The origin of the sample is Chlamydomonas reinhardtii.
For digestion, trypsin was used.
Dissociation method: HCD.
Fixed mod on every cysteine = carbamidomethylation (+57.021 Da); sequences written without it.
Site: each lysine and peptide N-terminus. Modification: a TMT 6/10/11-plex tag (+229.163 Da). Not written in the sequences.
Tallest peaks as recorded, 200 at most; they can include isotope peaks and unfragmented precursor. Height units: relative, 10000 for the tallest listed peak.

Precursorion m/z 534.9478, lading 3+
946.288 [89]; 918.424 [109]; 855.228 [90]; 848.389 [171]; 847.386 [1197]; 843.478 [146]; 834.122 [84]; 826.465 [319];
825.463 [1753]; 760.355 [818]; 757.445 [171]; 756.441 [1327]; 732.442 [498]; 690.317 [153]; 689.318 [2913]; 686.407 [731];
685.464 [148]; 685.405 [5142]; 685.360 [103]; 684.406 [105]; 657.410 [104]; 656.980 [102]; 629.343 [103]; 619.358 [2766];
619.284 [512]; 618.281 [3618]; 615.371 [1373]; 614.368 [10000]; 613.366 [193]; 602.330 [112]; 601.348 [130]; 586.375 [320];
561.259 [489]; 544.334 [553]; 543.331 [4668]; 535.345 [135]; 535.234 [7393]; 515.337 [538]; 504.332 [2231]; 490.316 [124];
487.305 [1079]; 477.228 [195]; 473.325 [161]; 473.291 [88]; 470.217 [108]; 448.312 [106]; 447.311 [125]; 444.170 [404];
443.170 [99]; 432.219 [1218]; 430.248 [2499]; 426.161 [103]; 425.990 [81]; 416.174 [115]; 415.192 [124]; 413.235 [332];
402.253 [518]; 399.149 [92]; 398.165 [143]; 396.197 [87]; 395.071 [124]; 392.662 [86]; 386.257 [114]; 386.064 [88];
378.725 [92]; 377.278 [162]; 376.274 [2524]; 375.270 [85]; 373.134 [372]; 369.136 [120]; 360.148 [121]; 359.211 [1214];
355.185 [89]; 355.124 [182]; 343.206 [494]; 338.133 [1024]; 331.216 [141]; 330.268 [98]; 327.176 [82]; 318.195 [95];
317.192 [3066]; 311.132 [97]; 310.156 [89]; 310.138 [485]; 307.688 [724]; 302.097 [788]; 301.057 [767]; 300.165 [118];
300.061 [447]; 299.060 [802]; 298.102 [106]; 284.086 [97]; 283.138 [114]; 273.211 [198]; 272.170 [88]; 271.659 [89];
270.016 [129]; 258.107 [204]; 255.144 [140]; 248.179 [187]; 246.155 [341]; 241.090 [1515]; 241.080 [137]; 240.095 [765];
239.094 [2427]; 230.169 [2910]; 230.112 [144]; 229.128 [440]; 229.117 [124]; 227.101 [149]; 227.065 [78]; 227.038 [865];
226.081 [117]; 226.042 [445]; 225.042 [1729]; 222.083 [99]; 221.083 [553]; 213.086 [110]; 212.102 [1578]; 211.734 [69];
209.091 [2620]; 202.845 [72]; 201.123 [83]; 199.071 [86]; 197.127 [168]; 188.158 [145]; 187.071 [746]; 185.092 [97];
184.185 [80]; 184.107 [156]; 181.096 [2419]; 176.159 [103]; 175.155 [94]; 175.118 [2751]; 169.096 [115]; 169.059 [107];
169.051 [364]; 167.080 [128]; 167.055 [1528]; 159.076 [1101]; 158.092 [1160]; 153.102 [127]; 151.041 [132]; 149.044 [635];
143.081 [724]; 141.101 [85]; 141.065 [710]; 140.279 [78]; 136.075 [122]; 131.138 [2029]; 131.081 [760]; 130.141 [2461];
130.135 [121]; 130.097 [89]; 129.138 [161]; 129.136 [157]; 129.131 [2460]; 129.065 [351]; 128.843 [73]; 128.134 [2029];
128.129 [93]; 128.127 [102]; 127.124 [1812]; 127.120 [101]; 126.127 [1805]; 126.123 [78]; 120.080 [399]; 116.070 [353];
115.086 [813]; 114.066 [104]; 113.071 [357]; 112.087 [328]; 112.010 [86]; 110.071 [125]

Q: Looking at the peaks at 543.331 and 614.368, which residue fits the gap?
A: The step is 71.037; alanine (A) has residue mass 71.037 and matches it.

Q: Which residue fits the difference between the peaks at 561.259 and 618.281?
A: Here the gap is 57.022, a match for glycine (G) with its residue mass of 57.021.

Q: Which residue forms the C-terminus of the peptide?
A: R (arginine).

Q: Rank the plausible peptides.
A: EALAAASAAGEDAAR [99%]

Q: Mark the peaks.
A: imm. R-17 = 112.087; AA-28 internal = 115.086; tag reporter = 126.123; tag reporter = 126.127; tag reporter = 127.120; tag reporter = 127.124; tag reporter = 128.127; tag reporter = 128.129; tag reporter = 128.134; AG internal = 129.065; tag reporter = 129.131; tag reporter = 129.136; tag reporter = 129.138; tag reporter = 130.135; tag reporter = 130.141; AS-28 internal = 131.081; tag reporter = 131.138; AS-18 internal = 141.065; AA internal = 143.081; y1-17 = 158.092; AS internal = 159.076; GE-18 internal = 169.059; y1 = 175.118; GE internal = 187.071; AAS-18 internal = 212.102; y2-17 = 229.128; AAS internal = 230.112; whole tag = 230.169; AGE-18 internal = 240.095; y2 = 246.155; AGE internal = 258.107; GED-18 internal = 284.086; y3-17 = 300.165; GED internal = 302.097; y3 = 317.192; y3 isotope = 318.195; a1 = 331.216; b1 = 359.211; AGED internal = 373.134; a2 = 402.253; y4-17 = 415.192; b2 = 430.248; y4 = 432.219; a3 = 515.337; b3 = 543.331; b3 isotope = 544.334; y5 = 561.259; a4 = 586.375; b4 = 614.368; b4 isotope = 615.371; y6 = 618.281; y6 isotope = 619.284; a5 = 657.410; b5 = 685.405; b5 isotope = 686.407; y7 = 689.318; y7 isotope = 690.317; b6 = 756.441; b6 isotope = 757.445; y8 = 760.355; b7-18 = 825.463; b7-18 isotope = 826.465; b7 = 843.478; y9 = 847.386; y9 isotope = 848.389; y10 = 918.424